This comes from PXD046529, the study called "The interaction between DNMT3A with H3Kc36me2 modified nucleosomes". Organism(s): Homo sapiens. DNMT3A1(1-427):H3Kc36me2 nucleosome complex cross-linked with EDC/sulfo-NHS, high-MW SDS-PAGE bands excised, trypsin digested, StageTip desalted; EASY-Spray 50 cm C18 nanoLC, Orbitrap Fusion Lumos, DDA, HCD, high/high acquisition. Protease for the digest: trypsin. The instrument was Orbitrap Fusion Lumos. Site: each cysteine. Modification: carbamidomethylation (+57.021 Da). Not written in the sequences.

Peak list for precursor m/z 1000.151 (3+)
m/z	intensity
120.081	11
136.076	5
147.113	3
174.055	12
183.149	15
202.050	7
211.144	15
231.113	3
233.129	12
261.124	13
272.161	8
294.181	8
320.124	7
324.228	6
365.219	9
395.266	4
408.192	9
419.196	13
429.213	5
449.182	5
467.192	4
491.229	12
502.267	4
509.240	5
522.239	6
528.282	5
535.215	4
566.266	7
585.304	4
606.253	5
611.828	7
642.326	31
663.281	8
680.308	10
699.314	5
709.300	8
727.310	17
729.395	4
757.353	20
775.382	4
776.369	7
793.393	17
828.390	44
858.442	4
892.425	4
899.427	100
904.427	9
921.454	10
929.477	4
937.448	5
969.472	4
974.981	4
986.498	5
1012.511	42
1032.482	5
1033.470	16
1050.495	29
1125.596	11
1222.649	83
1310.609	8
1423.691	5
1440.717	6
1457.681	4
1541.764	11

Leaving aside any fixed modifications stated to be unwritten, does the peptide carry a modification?
Yes, the peptide bears oxidation on M4 and dioxidation on W14.

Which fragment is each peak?
imm. F 120.081 | imm. Y 136.076 | y1 147.113 | int. PL-CO 183.149 | int. PL 211.144 | int. PY-CO 233.129 | int. PY 261.124 | b3 272.161 | y2 294.181 | int. TW(diox) 320.124 | int. PLI 324.228 | y3 365.219 | int. PLIA 395.266 | int. LM(ox)F 408.192 | b4 419.196 | int. W(diox)PL 429.213 | int. FTW(diox)-H2O 449.182 | int. FTW(diox) 467.192 | b5-CH4SO 502.267 | int. PYFT 509.240 | int. LM(ox)FN 522.239 | y4 528.282 | b5 566.266 | y5 585.304 | y12++ 611.828 | y6 642.326 | b6-NH3 663.281 | b6 680.308 | int. PYFTW(diox) 727.310 | b7-CH4SO 729.395 | y7 757.353 | b7-H2O 775.382 | b7-NH3 776.369 | b7 793.393 | y8 828.390 | y9 899.427 | b8-NH3 904.427 | b8 921.454 | y17++ 974.981 | b9-CH4SO 986.498 | y10 1012.511 | b9-H2O 1032.482 | b9-NH3 1033.470 | b9 1050.495 | y11 1125.596 | y12 1222.649 | b11 1310.609 | y13-NH3 1423.691 | y13 1440.717 | b12 1457.681 | y14 1541.764

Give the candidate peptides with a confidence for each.
SALM(ox)FNLQEPYFTW(diox)PLIAADGGYAFK
Confidence: 90%

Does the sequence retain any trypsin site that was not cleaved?
No site was missed.

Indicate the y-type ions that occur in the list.
y1, y2, y3, y4, y5, y6, y7, y8, y9, y10, y11, y12, y13, y14 and y17.

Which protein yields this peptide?
Maltose/maltodextrin-binding periplasmic protein (malE, P0AEX9, Escherichia coli), residues 171 to 196.

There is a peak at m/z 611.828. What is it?
The ion y12++ accounts for m/z 611.828: the last 12 residues (PLIAADGGYAFK), charge 2+.